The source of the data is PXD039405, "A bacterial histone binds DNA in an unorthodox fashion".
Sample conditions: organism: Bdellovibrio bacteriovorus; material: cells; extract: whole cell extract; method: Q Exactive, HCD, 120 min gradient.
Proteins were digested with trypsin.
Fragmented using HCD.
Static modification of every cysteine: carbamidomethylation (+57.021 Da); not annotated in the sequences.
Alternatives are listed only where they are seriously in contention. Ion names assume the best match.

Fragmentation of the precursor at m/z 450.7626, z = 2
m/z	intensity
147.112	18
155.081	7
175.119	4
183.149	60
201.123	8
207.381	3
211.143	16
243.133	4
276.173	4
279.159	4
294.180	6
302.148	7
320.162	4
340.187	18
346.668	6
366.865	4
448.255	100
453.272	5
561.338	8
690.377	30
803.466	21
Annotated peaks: 147.11 = y1+ | 294.18 = y2+ | 448.26 = y4+ | 561.34 = y5+ | 690.38 = y6+ | 803.47 = y7+ | 211.14 = b2+ | 340.19 = b3+ | 453.27 = b4+ | 276.17 = y2-H2O+ | 183.15 = a2+ | 155.08 = internal PG | 243.13 = internal IE | 302.15 = internal PGF
Possible peptides:
1. PIEIPGFK: 99%
Mods: none; Chemical formula: C44H69N9O11; Monoisotopic mass: 899.5117 Da; Intensity explained: 90%; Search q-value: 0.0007; Precursor neutral mass: 899.511 Da; Order taken from the database: P5-G6